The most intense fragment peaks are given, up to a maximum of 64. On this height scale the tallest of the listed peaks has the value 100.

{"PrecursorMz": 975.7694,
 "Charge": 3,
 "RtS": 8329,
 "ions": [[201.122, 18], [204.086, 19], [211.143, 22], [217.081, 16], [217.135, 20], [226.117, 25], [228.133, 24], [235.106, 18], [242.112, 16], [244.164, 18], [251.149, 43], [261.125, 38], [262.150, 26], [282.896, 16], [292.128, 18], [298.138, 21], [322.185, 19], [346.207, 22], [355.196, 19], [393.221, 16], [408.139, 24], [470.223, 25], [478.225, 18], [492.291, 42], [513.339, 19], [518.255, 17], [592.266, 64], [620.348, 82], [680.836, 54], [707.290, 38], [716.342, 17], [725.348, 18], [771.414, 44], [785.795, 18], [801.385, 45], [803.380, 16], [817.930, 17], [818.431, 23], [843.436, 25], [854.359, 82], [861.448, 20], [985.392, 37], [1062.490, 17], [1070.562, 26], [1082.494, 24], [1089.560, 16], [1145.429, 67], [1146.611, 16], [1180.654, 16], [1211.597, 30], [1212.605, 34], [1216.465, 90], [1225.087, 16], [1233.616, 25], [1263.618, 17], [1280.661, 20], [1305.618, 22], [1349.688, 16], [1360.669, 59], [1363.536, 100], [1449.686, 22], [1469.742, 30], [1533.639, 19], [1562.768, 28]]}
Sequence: IHAAVQPGSLDSESGIFAC(cam)MFDNSESR 90%
Elemental formula: C123H189N35O44S2
Mass error: -7.0 ppm
Explained intensity: 55%
Backbone bonds with an ion: 18 of 26
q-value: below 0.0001
Protein match: Pleiotropic regulator 1 (PLRG1, A0A671XIP9)
Location: 446-472
Protein's organism: Sparus aurata
Neutral mass: 2924.286 Da
Order not shown by the fragments: I1-H2, P7-S9, L10-D11, S12-S14, S24-E25, S26-R27
Peak annotations: 262.150 is y2 | 478.225 is y4 | 592.266 is y5 | 707.290 is y6 | 854.359 is y7 | 985.392 is y8 | 1145.429 is y9 | 1216.465 is y10 | 1363.536 is y11 | 1533.639 is y13 | 251.149 is b2 | 322.185 is b3 | 393.221 is b4 | 492.291 is b5 | 620.348 is b6 | 861.448 is b9 | 1089.560 is b11 | 1449.686 is b15 | 725.348 is b15^2 | 1562.768 is b16 | 843.436 is b9-H2O | 716.342 is b15-H2O^2 | 201.122 is int. SL | 217.081 is int. SE | 226.117 is int. QP | 228.133 is int. VQ | 242.112 is int. PGS | 355.196 is int. PGSL | 470.223 is int. PGSLD
Probably co-isolated: LM(ox)VDGNAIAVYQC(cam)MKPAEIPWGDAGAK/3 at m/z 974.47, with 261.125 is b2 | 346.207 is y4 | 518.255 is y6 | 801.385 is y8 | 1211.597 is y12

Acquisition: The sample was prepared from Sparus aurata. Proteins were proteolysed with trypsin. Tandem mass spectra were obtained on Q Exactive.